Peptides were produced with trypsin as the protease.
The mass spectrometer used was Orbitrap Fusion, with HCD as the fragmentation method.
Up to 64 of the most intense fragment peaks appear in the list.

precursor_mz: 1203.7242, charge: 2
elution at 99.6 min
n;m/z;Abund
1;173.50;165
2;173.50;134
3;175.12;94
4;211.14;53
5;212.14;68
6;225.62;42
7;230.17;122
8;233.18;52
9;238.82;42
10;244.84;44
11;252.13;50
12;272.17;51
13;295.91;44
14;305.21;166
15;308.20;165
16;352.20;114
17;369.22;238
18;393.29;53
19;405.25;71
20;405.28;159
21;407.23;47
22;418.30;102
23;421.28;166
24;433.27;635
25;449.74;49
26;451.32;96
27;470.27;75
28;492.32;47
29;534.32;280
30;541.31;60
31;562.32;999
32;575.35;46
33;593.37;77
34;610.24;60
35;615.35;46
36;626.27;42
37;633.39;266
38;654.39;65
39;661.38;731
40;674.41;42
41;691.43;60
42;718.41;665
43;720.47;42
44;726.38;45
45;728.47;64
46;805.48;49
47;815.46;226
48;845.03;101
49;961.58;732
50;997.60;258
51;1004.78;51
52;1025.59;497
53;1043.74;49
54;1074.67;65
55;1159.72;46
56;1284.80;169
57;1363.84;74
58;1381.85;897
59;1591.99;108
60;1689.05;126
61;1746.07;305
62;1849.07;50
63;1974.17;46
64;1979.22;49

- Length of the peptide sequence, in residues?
  20 amino acid residues.

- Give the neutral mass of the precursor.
  Neutral mass: 2405.434 Da; formula: (m/z − 1.00728) × 2.

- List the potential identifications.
  1) [TMTpro]-QEVGPPLPPLLPPLIATPPR [0.99]

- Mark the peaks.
  175.12 = y1, 211.14 = internal-PL, 252.13 = internal-GPP, 272.17 = y2, 305.21 = tag ion, 308.20 = internal-PPL, 352.20 = y3-NH3, 369.22 = y3, 405.25 = internal-PPLP, 405.28 = a1, 421.28 = internal-LPPL, 433.27 = b1, 470.27 = y4, 492.32 = internal-PPLIA, 534.32 = a2, 541.31 = y5, 562.32 = b2, 593.37 = internal-PPLIAT, 633.39 = a3, 654.39 = y6, 661.38 = b3, 691.43 = y13^2+, 718.41 = b4, 815.46 = b5, 845.03 = y16^2+, 961.58 = y9, 997.60 = a7, 1025.59 = b7, 1074.67 = y10, 1284.80 = y12, 1363.84 = y13-H2O, 1381.85 = y13, 1591.99 = y15, 1689.05 = y16, 1746.07 = y17, 1974.17 = y19

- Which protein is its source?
  Interactor of little elongation complex ELL subunit 1 (Ice1, A0A8I6AEG0), residues 1580 to 1599 (other genes whose proteins hold it: 1).